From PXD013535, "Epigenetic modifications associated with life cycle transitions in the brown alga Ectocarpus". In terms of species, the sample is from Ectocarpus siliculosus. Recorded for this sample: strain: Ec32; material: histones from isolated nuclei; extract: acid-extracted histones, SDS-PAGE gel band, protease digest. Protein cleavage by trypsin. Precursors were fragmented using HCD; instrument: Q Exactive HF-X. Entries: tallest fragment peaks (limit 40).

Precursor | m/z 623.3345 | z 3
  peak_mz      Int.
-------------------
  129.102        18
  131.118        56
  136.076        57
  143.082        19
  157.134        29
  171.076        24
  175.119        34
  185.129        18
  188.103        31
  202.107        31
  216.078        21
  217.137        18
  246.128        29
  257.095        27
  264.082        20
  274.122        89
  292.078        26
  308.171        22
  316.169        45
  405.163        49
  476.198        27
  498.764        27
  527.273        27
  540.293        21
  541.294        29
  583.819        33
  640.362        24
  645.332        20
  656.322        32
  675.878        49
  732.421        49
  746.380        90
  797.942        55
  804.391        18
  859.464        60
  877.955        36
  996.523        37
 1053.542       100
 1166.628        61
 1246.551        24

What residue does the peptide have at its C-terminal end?
Arginine, R.

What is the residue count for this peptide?
The peptide is 16 residues long.

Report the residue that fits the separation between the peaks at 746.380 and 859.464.
The step is 113.084; leucine or isoleucine (L/I) has residue mass 113.084 and matches it.

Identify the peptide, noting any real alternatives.
- IC(cam)MLAILGHITQENVR, 0.99

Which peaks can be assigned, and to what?
175.12  y(1) +R
645.33  y(5)
746.38  y(6) +T
859.46  y(7) +I
996.52  y(8) +H
498.76  y(8)^2
1053.54  y(9) +G
527.27  y(9)^2
1166.63  y(10) +L
583.82  y(10)^2
640.36  y(11)^2 +I
675.88  y(12)^2 +A
732.42  y(13)^2 +L
797.94  y(14)^2 +M
877.96  y(15)^2 +C(cam)
274.12  b(2) +IC(cam)
405.16  b(3) +M
246.13  a(2)
157.13  internal LA-28
185.13  internal LA
264.08  internal C(cam)M-28
292.08  internal C(cam)M
308.17  internal LGH
316.17  internal MLA
476.20  internal C(cam)MLA

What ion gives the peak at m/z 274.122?
m/z 274.122, ion b(2), the first 2 residues (IC), charge 1+.

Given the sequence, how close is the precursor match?
The mass error is +0.5 ppm, as the calculated m/z is 623.3342.

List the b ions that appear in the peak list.
b2 and b3.

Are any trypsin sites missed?
It has none.